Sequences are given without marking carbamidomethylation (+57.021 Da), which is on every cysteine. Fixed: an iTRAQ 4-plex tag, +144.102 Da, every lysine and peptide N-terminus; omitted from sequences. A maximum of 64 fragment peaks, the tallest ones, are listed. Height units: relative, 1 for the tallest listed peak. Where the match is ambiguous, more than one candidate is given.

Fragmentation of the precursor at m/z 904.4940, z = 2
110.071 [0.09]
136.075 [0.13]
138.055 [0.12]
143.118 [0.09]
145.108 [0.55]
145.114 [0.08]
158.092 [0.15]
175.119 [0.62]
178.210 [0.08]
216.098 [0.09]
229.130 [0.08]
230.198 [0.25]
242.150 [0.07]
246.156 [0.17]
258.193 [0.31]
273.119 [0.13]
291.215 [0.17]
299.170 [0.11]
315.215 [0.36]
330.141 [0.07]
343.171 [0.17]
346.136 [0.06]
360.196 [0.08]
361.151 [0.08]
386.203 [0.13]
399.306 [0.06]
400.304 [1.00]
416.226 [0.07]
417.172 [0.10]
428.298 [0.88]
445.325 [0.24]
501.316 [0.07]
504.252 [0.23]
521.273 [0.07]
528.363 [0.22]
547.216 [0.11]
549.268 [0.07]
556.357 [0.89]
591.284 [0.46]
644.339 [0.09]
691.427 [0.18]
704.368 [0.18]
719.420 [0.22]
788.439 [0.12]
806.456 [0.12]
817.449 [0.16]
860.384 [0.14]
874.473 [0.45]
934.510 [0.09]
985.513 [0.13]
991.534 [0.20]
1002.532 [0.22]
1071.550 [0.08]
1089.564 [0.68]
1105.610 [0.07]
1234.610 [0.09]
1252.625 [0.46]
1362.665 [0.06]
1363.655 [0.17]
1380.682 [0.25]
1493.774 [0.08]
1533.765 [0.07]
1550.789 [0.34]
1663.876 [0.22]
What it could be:
1. LGLQYSQGLISGSNAR, probability 0.99
Modified residues: only the fixed ones; Molecular formula: C75[13C]3H130N23[15N]O25; Theoretical neutral mass: 1806.9710 Da; Bond coverage: 14 of 15; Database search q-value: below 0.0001; Species: Mus musculus
Peak identities: 175.119 = y1 +R, 246.156 = y2 +A, 360.196 = y3 +N, 504.252 = y5 +GS, 591.284 = y6 +S, 704.368 = y7 +I, 817.449 = y8 +L, 874.473 = y9 +G, 1002.532 = y10 +Q, 1089.564 = y11 +S, 1252.625 = y12 +Y, 1380.682 = y13 +Q, 1493.774 = y14 +L, 1550.789 = y15 +G, 258.193 = b1 +L, 315.215 = b2 +G, 428.298 = b3 +L, 556.357 = b4 +Q, 719.420 = b5 +Y, 806.456 = b6 +S, 934.510 = b7 +Q, 991.534 = b8 +G, 158.092 = y1-NH3, 229.130 = y2-NH3, 343.171 = y3-NH3, 985.513 = y10-NH3, 1071.550 = y11-H2O, 1234.610 = y12-H2O, 1362.665 = y13-H2O, 1363.655 = y13-NH3, 1533.765 = y15-NH3, 788.439 = b6-H2O, 230.198 = a1, 400.304 = a3, 528.363 = a4, 691.427 = a5, 216.098 = SQ internal, 242.150 = LQ internal, 273.119 = SQG internal, 299.170 = GLQ internal, 330.141 = GSNA internal, 346.136 = SGSN internal, 386.203 = SQGL internal, 136.075 = imm Y, 145.108 = whole tag

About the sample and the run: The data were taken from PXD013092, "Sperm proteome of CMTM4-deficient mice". Organism of origin: Mus musculus. Sample details: material: sperm; itraq mix: Cmtm4 knockout and wild type. Proteolysis was carried out with trypsin. Instrument: Q Exactive.